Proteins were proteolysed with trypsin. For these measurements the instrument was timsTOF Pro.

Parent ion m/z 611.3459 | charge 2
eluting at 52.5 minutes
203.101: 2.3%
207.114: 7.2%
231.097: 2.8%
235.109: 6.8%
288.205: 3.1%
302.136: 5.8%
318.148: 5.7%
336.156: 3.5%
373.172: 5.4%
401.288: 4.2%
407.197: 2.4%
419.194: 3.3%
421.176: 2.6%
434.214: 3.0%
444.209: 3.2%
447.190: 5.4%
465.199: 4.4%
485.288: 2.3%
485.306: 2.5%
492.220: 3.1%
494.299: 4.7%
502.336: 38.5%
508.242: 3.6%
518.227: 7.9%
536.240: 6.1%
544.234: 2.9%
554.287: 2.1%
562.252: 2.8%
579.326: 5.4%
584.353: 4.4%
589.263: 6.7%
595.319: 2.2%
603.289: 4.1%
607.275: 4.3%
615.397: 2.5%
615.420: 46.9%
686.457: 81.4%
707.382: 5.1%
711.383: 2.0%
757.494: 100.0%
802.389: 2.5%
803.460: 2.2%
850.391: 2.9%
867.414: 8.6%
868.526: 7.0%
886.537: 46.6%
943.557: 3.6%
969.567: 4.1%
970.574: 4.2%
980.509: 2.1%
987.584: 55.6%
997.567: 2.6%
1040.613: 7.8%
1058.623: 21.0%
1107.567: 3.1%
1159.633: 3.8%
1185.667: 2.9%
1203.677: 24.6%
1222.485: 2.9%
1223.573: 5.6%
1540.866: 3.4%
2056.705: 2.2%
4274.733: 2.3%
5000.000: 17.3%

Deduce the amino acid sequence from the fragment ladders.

The precursor, m/z 611.3459 with charge state 2+, has neutral mass 1220.677 Da.

Reading the y ions from the C-terminus, with water plus a proton (19.018) as the start:
y2 288.205: +269.187 = tentatively L/I + R, order unknown
y3 401.288: +113.083 = L/I
y4 502.336: +101.048 = T
y5 615.420: +113.084 = L/I
y6 686.457: +71.037 = A
y7 757.494: +71.037 = A
y8 886.537: +129.043 = E
y9 987.584: +101.047 = T
y10 1058.623: +71.039 = A
Going from the last y ion to the whole peptide (MH+): 163.06 = Y

The b ions, taken from the N-terminus, build up from a proton (1.007):
b2 235.109: +234.102 = tentatively A + Y, or F + S, or H + P, order unknown
b3 336.156: +101.047 = T
b4 465.199: +129.043 = E
b5 536.240: +71.041 = A
b6 607.275: +71.035 = A

These singly charged ions give only part of the sequence: YATEAALTL[269.187 Da]. L = Leu or Ile.

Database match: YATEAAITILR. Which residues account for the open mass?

The gap of 269.187 is LR, calculated 269.185.
Whole peptide: calculated 1220.676 Da, measured 1220.677.

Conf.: 99%
Peaks accounted for: 207.11 is a2; 231.10 is int TE; 235.11 is b2; 288.21 is y2; 302.14 is int ATE; 318.15 is b3-18; 336.16 is b3; 373.17 is int ATEA; 401.29 is y3; 447.19 is b4-18; 465.20 is b4; 485.29 is y9-18(2+); 485.31 is y4-17; 494.30 is y9(2+); 502.34 is y4; 508.24 is a5; 518.23 is b5-18; 536.24 is b5; 589.26 is b6-18; 607.28 is b6; 615.42 is y5; 686.46 is y6; 757.49 is y7; 868.53 is y8-18; 886.54 is y8; 969.57 is y9-18; 970.57 is y9-18 isotope; 987.58 is y9; 1040.61 is y10-18; 1058.62 is y10